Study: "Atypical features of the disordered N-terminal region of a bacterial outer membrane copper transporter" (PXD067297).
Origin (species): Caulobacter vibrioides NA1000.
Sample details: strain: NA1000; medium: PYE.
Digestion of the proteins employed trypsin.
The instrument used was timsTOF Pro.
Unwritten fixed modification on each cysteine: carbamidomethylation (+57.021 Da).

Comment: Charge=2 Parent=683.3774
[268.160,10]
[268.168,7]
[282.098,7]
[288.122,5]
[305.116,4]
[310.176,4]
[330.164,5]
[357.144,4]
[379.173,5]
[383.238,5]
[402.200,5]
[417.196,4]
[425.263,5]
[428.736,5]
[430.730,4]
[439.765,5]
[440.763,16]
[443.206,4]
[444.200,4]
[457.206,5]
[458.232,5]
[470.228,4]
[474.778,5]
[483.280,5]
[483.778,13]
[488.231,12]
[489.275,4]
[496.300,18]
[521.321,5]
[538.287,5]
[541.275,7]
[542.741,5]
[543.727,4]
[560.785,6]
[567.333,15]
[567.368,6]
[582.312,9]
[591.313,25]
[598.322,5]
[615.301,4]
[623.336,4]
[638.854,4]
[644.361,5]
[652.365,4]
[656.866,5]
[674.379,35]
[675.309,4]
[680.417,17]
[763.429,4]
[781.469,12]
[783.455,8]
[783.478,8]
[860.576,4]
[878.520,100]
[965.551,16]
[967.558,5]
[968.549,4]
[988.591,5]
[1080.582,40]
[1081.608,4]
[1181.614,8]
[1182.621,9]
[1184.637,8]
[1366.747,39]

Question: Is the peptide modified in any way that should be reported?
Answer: No.

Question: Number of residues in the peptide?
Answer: Its length is 13 residues.

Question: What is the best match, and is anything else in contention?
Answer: ALTDSPTLAAHLR
Confidence in the match: confident, 99%

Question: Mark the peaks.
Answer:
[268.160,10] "?"
[268.168,7] "b3-18"
[282.098,7] "?"
[288.122,5] "?"
[305.116,4] "?"
[310.176,4] "?"
[330.164,5] "int(LTD)"
[357.144,4] "?"
[379.173,5] "?"
[383.238,5] "?"
[402.200,5] "?"
[417.196,4] "int(LTDS)"
[425.263,5] "y3"
[428.736,5] "?"
[430.730,4] "?"
[439.765,5] "y8(2+)"
[440.763,16] "?"
[443.206,4] "?"
[444.200,4] "?"
[457.206,5] "?"
[458.232,5] "?"
[470.228,4] "b5-18"
[474.778,5] "?"
[483.280,5] "y9(2+)"
[483.778,13] "?"
[488.231,12] "b5"
[489.275,4] "?"
[496.300,18] "y4"
[521.321,5] "?"
[538.287,5] "?"
[541.275,7] "?"
[542.741,5] "?"
[543.727,4] "?"
[560.785,6] "?"
[567.333,15] "y5"
[567.368,6] "?"
[582.312,9] "y11-18(2+)"
[591.313,25] "y11(2+)"
[598.322,5] "?"
[615.301,4] "?"
[623.336,4] "?"
[638.854,4] "y12-18(2+)"
[644.361,5] "?"
[652.365,4] "?"
[656.866,5] "?"
[674.379,35] "precursor-18(2+)"
[675.309,4] "?"
[680.417,17] "y6"
[763.429,4] "?"
[781.469,12] "y7"
[783.455,8] "?"
[783.478,8] "?"
[860.576,4] "?"
[878.520,100] "y8"
[965.551,16] "y9"
[967.558,5] "?"
[968.549,4] "?"
[988.591,5] "?"
[1080.582,40] "y10"
[1081.608,4] "?"
[1181.614,8] "y11"
[1182.621,9] "y11 M+1"
[1184.637,8] "?"
[1366.747,39] "?"

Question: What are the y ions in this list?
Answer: y3, y4, y5, y6, y7, y8, y9, y10 and y11.

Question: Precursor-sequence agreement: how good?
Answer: By calculation the m/z is 683.3779, which means an error of -0.7 ppm.

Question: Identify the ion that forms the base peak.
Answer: That's y8 at m/z 878.520, in other words the last 8 residues (PTLAAHLR), charge 1+.